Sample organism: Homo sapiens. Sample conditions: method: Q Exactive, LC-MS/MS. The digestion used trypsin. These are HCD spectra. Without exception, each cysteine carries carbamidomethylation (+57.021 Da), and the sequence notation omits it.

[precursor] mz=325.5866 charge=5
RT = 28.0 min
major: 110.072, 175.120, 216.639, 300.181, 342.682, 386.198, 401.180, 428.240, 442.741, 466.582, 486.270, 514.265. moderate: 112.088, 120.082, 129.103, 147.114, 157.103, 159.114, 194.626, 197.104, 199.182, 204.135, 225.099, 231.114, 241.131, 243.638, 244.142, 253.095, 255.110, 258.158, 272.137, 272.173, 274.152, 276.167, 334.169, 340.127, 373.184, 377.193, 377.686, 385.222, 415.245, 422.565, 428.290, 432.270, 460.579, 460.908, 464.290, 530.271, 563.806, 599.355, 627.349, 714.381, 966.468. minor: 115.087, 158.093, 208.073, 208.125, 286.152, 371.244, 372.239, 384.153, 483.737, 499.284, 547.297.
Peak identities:
  175.120 y1 +R
  432.270 y3 +TR
  216.639 y3^2+
  547.297 y4 +D
  274.152 y4^2+
  342.682 y5^2+ +H
  386.198 y6^2+ +S
  442.741 y7^2+ +I
  499.284 y8^2+ +I
  563.806 y9^2+ +E
  428.240 y10^3+ +R
  466.582 y11^3+ +D
  627.349 b5
  158.093 y1-17
  415.245 y3-17
  208.125 y3-17^2+
  530.271 y4-17
  334.169 y5-17^2+
  377.193 y6-18^2+
  377.686 y6-17^2+
  199.182 a2
  599.355 a5
  197.104 int(SH-28)
  225.099 int(SH)
  244.142 int(DR-28)
  253.095 int(HD)
  258.158 int(TR)
  272.137 int(DR)
  286.152 int(RE)
  340.127 int(SHD)
  373.184 int(DTR)
  385.222 int(IDR)
  401.180 int(DRE)
  514.265 int(IDRE)
  110.072 immonium H
  112.088 immonium R-17
Match: LIDREIISHDTRR
Confidence: very strong
Modified residues: none
Formula: C68H118N24O22
Bonds covered: 10 of 12
From protein: NADH-cytochrome b5 reductase 3 (CYB5R3, P00387)
Measured neutral mass: 1622.897 Da
Order taken from the database: T11-R12